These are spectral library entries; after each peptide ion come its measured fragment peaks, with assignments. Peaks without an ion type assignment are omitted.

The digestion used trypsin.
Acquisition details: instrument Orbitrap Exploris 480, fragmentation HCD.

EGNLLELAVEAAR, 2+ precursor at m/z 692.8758
102.05 3 a(1)
169.06 4 b(2)-H2O
172.07 2 GN internal
175.12 6 y(1)
187.07 3 b(2)
199.18 2 LL-CO internal
200.14 4 NL-CO internal
227.17 2 LL internal
228.13 3 NL internal
243.13 4 LE internal
246.16 2 y(2)
283.10 27 b(3)-H2O
285.16 4 GNL internal
301.11 39 b(3)
317.19 8 y(3)
386.20 12 a(4)
396.19 16 b(4)-H2O
414.20 14 b(4)
446.24 12 y(4)
499.29 5 a(5)
509.27 6 b(5)-H2O
510.26 6 b(5)-NH3
527.28 6 b(5)
545.30 20 y(5)
616.34 40 y(6)
638.31 5 b(6)-H2O
639.30 4 b(6)-NH3
656.32 4 b(6)
729.42 50 y(7)
752.38 3 b(7)-NH3
823.42 2 b(8)-NH3
858.47 100 y(8)
971.55 66 y(9)
1084.64 12 y(10)
Est. probability: 99%